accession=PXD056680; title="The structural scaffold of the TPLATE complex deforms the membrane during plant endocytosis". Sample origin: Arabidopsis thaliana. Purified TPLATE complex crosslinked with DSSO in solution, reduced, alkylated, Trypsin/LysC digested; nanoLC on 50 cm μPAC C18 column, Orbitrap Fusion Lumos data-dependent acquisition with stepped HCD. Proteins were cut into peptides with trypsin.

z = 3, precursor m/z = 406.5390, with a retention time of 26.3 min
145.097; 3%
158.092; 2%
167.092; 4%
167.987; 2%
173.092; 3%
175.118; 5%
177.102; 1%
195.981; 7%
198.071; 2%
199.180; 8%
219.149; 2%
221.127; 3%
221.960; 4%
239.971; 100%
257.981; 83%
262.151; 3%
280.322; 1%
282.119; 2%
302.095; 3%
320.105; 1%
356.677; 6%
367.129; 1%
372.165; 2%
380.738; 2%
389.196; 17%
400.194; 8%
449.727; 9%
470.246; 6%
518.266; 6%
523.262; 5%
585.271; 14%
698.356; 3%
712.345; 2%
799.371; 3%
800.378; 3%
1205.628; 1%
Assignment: ATFVSH[Carbamidomethyl]GNTAR
Est. probability: 75%
Fragment annotation: 145.097 = a2, 158.092 = y1-NH3, 173.092 = b2, 175.118 = y1, 356.677 = y6++, 400.194 = y7++, 449.727 = y8++, 518.266 = y5, 523.262 = y9++, 712.345 = y6, 799.371 = y7